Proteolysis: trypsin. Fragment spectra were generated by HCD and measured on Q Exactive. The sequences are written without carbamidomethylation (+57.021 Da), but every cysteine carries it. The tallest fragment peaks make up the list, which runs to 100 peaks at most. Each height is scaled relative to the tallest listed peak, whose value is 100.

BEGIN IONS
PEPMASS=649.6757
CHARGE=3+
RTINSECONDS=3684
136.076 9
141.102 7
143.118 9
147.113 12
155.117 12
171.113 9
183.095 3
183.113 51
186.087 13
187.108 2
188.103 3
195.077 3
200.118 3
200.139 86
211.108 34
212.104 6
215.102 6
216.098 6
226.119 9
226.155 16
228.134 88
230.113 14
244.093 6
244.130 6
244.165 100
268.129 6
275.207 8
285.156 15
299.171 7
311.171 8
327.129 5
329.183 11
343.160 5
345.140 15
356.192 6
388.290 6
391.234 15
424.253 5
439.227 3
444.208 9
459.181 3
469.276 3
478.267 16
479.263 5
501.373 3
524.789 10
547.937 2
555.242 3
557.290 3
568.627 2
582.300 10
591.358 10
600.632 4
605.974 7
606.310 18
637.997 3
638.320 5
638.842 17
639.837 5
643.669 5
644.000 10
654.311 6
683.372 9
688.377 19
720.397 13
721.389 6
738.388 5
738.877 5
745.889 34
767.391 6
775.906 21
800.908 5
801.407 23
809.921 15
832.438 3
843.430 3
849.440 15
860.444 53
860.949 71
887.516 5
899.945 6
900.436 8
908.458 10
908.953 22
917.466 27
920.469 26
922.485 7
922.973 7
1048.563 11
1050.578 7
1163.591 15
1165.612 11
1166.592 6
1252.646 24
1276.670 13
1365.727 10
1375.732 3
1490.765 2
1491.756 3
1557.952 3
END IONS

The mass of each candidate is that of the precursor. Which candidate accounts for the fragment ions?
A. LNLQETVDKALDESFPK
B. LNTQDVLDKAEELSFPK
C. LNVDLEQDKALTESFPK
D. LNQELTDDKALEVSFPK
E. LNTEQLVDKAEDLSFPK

B

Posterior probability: 99%
Explained peaks: 147.113 is y1, 187.108 is internal DV-CO, 188.103 is internal NT-CO, 200.139 is a2, 211.108 is b2-NH3, 212.104 is internal TQ-H2O, 215.102 is internal DV, 216.098 is internal NT, 226.155 is y2-H2O, 228.134 is b2, 230.113 is internal TQ, 244.093 is internal QD, 244.130 is internal DK, 244.165 is y2, 311.171 is b3-H2O, 327.129 is internal TQD-H2O, 329.183 is b3, 343.160 is internal QDV, 345.140 is internal TQD, 391.234 is y3, 439.227 is b4-H2O, 444.208 is internal TQDV, 459.181 is internal NTQD, 478.267 is y4, 524.789 is y9++, 555.242 is b5-NH3, 582.300 is y10++, 638.842 is y11++, 643.669 is parent-H2O+++, 644.000 is parent-NH3+++, 654.311 is b6-NH3, 688.377 is y12++, 720.397 is y6, 745.889 is y13++, 767.391 is b7-NH3, 800.908 is y14-H2O++, 801.407 is y14-NH3++, 809.921 is y14++, 843.430 is b15-H2O++, 849.440 is y7, 860.444 is y15++, 860.949 is y15++ 13C, 908.458 is y16-H2O++, 908.953 is y16-NH3++, 917.466 is y16++, 920.469 is y8, 1048.563 is y9, 1163.591 is y10, 1276.670 is y11, 1375.732 is y12, 1490.765 is y13, 1491.756 is y13 13C
Probably mixed in: NLGLGQLSDYEQELLKK/3 at m/z 650.02, with 275.207 is y2, 285.156 is b3, 388.290 is y3, 501.373 is y4, 887.516 is y7, 1050.578 is y8, 1165.612 is y9, 1252.646 is y10, 1365.727 is y11